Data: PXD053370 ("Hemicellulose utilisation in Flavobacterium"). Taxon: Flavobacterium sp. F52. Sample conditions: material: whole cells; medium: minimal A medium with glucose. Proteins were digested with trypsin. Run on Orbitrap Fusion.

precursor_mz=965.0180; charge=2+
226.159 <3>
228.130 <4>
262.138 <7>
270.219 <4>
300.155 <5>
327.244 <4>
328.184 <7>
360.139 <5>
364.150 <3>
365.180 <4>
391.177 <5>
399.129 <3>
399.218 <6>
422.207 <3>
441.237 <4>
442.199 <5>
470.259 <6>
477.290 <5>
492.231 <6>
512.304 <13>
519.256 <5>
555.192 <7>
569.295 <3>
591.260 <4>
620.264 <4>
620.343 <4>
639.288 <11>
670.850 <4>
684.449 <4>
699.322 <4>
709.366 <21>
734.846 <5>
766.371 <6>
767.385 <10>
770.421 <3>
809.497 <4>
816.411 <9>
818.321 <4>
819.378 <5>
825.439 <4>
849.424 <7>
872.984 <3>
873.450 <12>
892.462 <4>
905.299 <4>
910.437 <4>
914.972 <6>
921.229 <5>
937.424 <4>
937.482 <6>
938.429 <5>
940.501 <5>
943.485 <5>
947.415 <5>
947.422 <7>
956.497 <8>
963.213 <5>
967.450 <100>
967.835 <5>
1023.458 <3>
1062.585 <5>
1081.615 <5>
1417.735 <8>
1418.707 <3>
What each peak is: {"y2": 262.138, "y3": 391.177, "y4": 492.231, "y5": 639.288, "y7": 849.424, "y13": 1417.735, "y13(2+)": 709.366, "y15(2+)": 816.411, "b5": 512.304, "b11-18": 1062.585, "b16-18(2+)": 825.439, "a3": 270.219, "precursor-17(2+)": 956.497, "int(IVD)": 328.184, "int(AIVD)": 399.218}
Putative peptide: LAIVDPASGKQPLFTEDK
Posterior probability: 90%
Mods: none
Formula: C87H141N21O28
Mass error: -2.1 ppm
Matched intensity: 27%
Backbone bonds with an ion: 7 of 17
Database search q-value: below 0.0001
Neutral mass: 1928.021 Da
Residues the ladder does not order: L1-I3, V4-D5, P6-Q11, P12-L13, D17-K18